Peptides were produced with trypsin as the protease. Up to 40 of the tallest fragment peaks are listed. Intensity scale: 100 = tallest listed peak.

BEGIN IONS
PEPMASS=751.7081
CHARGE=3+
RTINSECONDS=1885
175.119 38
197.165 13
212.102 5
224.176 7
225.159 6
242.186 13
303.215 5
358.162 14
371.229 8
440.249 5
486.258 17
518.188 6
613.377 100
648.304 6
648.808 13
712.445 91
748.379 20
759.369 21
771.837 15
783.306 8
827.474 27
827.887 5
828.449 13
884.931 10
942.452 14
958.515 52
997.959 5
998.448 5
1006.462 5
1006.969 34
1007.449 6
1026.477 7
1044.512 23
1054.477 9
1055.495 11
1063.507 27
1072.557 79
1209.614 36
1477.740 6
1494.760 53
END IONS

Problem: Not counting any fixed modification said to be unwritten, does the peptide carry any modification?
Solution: Yes. Reportable: carbamidomethylation on C6.

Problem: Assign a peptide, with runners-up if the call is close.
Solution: KLEDLC[+57.0215]PSTHNMDVPNVKR
Est. probability: 0.99
Next best: none

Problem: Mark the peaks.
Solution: y1 (175.12) | int. PN (212.10) | b2-H2O (224.18) | b2-NH3 (225.16) | b2 (242.19) | y2 (303.22) | int. LED (358.16) | b3 (371.23) | b4 (486.26) | int. EDLC[+57.0215] (518.19) | y5 (613.38) | b11++ (648.30) | y6 (712.45) | b6 (759.37) | y7 (827.47) | y14++ (827.89) | y8 (958.52) | y17-NH3++ (997.96) | y17++ (1006.46) | b9 (1044.51) | y9 (1072.56) | y10 (1209.61) | y13 (1494.76)

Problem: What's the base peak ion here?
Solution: Identity of m/z 613.377: y5 - the last 5 residues (PNVKR), charge 1+.

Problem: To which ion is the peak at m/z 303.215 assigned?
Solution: m/z 303.215 is identified as y2, representing the last 2 residues (KR), charge 1+.

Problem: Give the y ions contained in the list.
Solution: y1, y2, y5, y6, y7, y8, y9, y10, y13, y14 and y17.

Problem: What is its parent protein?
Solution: Eukaryotic translation initiation factor 5A (SMACR_01714, A0A8S9A1U8), residues 75 to 93.